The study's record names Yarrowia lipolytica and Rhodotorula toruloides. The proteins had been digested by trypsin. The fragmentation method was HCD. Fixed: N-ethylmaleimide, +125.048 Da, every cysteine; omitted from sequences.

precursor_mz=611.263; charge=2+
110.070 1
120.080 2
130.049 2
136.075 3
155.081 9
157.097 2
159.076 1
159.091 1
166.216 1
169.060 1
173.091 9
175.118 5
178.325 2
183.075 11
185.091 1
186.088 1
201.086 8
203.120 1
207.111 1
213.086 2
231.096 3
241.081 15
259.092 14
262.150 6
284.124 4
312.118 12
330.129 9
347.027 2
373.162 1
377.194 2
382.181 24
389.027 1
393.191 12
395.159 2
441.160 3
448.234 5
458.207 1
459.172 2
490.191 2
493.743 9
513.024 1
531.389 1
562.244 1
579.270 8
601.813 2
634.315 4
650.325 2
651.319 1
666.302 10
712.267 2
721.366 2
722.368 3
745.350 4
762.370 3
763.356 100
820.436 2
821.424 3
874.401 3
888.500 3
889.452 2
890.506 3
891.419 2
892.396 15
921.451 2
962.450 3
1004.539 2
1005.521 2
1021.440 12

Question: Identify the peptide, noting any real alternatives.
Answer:
1. EAEEPSWMSR (99%)

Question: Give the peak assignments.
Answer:
157.097 → PS-CO internal
159.091 → imm W
173.091 → a(2)
175.118 → y(1)
183.075 → b(2)-H2O
185.091 → PS internal
201.086 → b(2)
231.096 → EE-CO internal
241.081 → EE-H2O internal
259.092 → EE internal
262.150 → y(2)
312.118 → b(3)-H2O
330.129 → b(3)
382.181 → y(6)++
393.191 → y(3)
441.160 → b(4)-H2O
459.172 → b(4)
562.244 → y(4)-NH3
579.270 → y(4)
666.302 → y(5)
745.350 → y(6)-H2O
763.356 → y(6)
892.396 → y(7)
1021.440 → y(8)

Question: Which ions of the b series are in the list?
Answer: b2, b3 and b4.

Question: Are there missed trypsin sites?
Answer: No.

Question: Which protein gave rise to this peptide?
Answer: Peroxidase (FGENESH: predicted gene_14.50, A0A0K3CLV3, Rhodotorula toruloides), residues 832 to 841; it is shared, with other genes numbering 3.

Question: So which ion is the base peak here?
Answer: The peak at m/z 763.356 belongs to y(6), i.e. the last 6 residues (PSWMSR), charge 1+.